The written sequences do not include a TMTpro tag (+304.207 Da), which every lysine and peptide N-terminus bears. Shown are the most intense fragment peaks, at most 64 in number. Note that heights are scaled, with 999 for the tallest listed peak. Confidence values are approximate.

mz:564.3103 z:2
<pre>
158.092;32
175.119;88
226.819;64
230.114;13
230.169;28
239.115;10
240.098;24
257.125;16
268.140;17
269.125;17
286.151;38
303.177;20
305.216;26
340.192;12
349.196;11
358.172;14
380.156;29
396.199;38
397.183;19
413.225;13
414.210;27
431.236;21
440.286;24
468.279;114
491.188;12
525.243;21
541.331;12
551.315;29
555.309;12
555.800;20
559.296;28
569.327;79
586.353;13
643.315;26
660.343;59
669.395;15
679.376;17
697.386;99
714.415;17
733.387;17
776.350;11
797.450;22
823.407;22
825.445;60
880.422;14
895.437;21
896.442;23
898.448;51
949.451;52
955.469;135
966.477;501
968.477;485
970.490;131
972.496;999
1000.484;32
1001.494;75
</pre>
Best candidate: YTQQAGR
Confidence: 0.70
Could also be: TYQQAGR (0.05)
The peaks leave doubt about the order of one residue pair.
Ion assignments (best match): y_1-NH3 (158.092), y_1 (175.119), int(QAG) (257.125), y_3-NH3 (286.151), y_3 (303.177), whole tag (305.216), int(TQQ) (358.172), y_4-H2O (413.225), y_4-NH3 (414.210), y_4 (431.236), a_1 (440.286), b_1 (468.279), a_2 (541.331), b_2-H2O (551.315), prec-H2O²⁺ (555.309), prec-NH3²⁺ (555.800), y_5 (559.296), b_2 (569.327), y_6-NH3 (643.315), y_6 (660.343), a_3 (669.395), b_3-H2O (679.376), b_3 (697.386), a_4 (797.450), b_4 (825.445)

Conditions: Cleaved with trypsin. Instrument for these spectra: Orbitrap Fusion Lumos.